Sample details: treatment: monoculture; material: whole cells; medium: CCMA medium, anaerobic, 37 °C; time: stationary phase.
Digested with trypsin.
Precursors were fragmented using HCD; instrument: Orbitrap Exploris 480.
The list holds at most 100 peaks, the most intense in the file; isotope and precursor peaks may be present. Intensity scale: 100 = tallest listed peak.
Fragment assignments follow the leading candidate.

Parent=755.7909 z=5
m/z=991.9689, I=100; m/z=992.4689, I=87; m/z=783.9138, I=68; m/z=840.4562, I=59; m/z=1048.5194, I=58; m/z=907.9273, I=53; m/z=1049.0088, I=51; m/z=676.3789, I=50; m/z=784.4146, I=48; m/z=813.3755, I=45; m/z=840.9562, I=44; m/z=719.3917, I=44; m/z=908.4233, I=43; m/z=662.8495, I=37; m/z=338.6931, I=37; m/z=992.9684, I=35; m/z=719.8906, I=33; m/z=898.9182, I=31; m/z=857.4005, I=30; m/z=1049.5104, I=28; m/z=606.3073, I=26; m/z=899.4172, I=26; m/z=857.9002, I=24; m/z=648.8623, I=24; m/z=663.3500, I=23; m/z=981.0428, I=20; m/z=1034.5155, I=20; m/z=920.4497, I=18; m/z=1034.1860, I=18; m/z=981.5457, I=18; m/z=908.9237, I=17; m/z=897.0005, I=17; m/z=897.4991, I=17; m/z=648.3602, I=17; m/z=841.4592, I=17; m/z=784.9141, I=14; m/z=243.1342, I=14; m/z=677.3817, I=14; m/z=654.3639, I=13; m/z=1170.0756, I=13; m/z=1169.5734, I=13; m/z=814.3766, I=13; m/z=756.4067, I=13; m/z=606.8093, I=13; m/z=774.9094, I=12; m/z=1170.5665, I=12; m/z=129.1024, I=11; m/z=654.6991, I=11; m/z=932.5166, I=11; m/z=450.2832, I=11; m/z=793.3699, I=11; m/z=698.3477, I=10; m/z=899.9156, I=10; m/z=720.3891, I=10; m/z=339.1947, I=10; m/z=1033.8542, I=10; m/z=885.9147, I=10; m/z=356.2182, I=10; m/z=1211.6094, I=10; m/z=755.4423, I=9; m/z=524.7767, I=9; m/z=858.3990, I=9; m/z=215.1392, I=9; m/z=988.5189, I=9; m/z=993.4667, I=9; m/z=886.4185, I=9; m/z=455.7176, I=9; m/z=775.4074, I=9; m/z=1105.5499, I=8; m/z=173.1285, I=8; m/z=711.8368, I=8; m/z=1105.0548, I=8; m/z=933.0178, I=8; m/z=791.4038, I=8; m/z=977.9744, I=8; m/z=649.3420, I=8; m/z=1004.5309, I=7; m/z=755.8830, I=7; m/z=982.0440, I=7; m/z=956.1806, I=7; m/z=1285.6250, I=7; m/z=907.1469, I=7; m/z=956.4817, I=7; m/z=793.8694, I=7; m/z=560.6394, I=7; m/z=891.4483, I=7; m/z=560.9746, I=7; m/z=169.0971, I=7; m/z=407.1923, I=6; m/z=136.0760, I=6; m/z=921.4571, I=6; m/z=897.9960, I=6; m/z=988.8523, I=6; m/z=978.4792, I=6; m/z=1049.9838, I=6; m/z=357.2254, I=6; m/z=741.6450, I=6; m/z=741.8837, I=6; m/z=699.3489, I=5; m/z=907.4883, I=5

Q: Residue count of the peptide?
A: 31 residues long.

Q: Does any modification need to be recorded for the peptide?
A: No, nothing to report.

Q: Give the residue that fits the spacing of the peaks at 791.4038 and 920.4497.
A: The spacing of 129.0459 matches glutamate (E), whose residue mass is 129.0426.

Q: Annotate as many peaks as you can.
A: 450.28 = y3+ +FRK; 676.38 = y5+ +PE; 338.69 = y5++; 791.40 = y6+ +D; 920.45 = y7+ +E; 524.78 = y8++ +K; 1211.61 = y9+ +Y; 606.31 = y9++; 662.85 = y10++ +L; 719.39 = y11++ +I; 783.91 = y12++ +E; 840.46 = y13++ +L; 560.64 = y13+++; 897.00 = y14++ +I; 932.52 = y15++ +A; 981.04 = y16++ +P; 654.36 = y16+++; 698.35 = b6+; 813.38 = b7+ +D; 407.19 = b7++; 455.72 = b8++ +P; 711.84 = b12++; 793.37 = b13++ +Y; 857.40 = b14++ +Q; 907.93 = b15++ +T; 991.97 = b17++ +PA; 1048.52 = b18++ +I; 1105.05 = b19++ +L; 1169.57 = b20++ +E; 1033.85 = b26+++; 129.10 = y1-H2O+; 774.91 = y12-H2O++; 898.92 = b15-H2O++; 173.13 = a2+; 169.10 = int PA; 215.14 = int LE-CO; 243.13 = int LE; 356.22 = int ILE; 136.08 = imm(Y); 339.19 = y5++ iso1; 560.97 = y13+++ iso1; 606.81 = y9++ iso1; 654.70 = y16+++ iso1; 663.35 = y10++ iso1; 677.38 = y5+ iso1; 699.35 = b6+ iso1; 719.89 = y11++ iso1; 720.39 = y11++ iso2; 775.41 = y12-H2O++ iso1; 784.41 = y12++ iso1; 784.91 = y12++ iso2; 793.87 = b13++ iso1; 814.38 = b7+ iso1; 840.96 = y13++ iso1; 841.46 = y13++ iso2; 857.90 = b14++ iso1; 858.40 = b14++ iso2; 897.50 = y14++ iso1; 898.00 = y14++ iso2; 899.42 = b15-H2O++ iso1; 899.92 = b15-H2O++ iso2; 908.42 = b15++ iso1; 908.92 = b15++ iso2; 921.46 = y7+ iso1; 933.02 = y15++ iso1; 981.55 = y16++ iso1; 982.04 = y16++ iso2; 992.47 = b17++ iso1; 992.97 = b17++ iso2; 993.47 = b17++ iso3; 1034.19 = b26+++ iso1; 1034.52 = b26+++ iso2; 1105.55 = b19++ iso1; 1170.08 = b20++ iso1

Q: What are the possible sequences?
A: {"TVRPEDDPFVEHYQTPAILEILYKEDPEFRK": "very high"}

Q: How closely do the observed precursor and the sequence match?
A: The m/z should be 755.7861 in theory, so the error is +6.4 ppm.

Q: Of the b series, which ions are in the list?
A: b6, b7, b8, b12, b13, b14, b15, b17, b18, b19, b20 and b26.

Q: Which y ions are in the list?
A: y3, y5, y6, y7, y8, y9, y10, y11, y12, y13, y14, y15 and y16.